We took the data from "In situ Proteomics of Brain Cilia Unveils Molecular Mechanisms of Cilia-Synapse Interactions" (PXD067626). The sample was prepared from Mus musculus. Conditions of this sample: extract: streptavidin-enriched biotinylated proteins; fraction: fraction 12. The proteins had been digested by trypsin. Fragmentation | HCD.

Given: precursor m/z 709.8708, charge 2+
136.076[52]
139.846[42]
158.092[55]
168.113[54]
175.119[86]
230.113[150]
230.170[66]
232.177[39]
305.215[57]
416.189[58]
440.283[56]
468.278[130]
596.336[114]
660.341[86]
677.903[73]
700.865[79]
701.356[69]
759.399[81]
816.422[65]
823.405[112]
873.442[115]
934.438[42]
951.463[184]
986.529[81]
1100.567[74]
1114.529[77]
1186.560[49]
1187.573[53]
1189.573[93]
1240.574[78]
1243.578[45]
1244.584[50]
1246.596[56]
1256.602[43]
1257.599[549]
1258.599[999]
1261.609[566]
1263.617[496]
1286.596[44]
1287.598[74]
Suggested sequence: [+304.2071]-YQYGGLNSGR
Confidence: 99%
PTMs: a TMTpro tag on the N-terminus; Chemical formula: C56[13C]7H96N16[15N]2O19; Calculated monoisotopic mass: 1417.7275 Da; Precursor mass error: -0.3 ppm; Explained intensity: 30%; Bonds covered: 8 of 9; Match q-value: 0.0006; Precursor neutral mass: 1417.727 Da
Fragment annotation: 175.119 y1, 660.341 y7, 823.405 y8, 951.463 y9, 468.278 b1, 596.336 b2, 759.399 b3, 816.422 b4, 873.442 b5, 986.529 b6, 1100.567 b7, 158.092 y1-NH3, 416.189 y4-NH3, 934.438 y9-NH3, 440.283 a1, 700.865 prec-H2O++, 701.356 prec-NH3++, 136.076 imm Y, 305.215 whole tag